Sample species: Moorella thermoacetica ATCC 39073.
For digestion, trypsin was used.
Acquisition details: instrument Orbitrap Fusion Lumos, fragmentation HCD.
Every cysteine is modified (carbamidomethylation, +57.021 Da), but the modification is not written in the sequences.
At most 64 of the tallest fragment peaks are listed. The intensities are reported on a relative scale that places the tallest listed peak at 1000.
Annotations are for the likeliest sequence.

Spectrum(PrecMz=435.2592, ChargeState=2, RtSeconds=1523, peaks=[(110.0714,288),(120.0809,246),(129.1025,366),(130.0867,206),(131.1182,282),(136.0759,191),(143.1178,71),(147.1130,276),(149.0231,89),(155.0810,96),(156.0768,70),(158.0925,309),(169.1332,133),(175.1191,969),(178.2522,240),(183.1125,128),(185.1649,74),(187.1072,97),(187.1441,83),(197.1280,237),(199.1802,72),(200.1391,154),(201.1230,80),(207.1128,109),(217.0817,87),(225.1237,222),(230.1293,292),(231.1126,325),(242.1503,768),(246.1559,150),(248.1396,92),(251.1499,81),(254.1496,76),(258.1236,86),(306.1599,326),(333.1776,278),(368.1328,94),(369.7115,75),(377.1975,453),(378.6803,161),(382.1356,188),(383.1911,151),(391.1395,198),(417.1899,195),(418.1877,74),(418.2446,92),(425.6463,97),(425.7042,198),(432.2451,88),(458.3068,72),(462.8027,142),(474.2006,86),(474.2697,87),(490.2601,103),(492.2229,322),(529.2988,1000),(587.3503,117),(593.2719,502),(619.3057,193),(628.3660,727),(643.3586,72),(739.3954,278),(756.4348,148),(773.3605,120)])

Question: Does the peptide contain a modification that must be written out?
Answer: No, none to report.

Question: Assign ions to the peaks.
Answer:
147.1130,y_1 +K
333.1776,y_3 +GE
432.2451,y_4 +V
529.2988,y_5 +P
628.3660,y_6 +V
242.1503,b_2 +LQ
129.1025,y_1-H2O
130.0867,y_1-NH3
739.3954,y_7-NH3
369.7115,y_7-H2O++
225.1237,b_2-NH3
254.1496,int PVG
383.1911,int PVGE

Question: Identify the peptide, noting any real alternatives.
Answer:
1. LQVPVGEK	high, 99%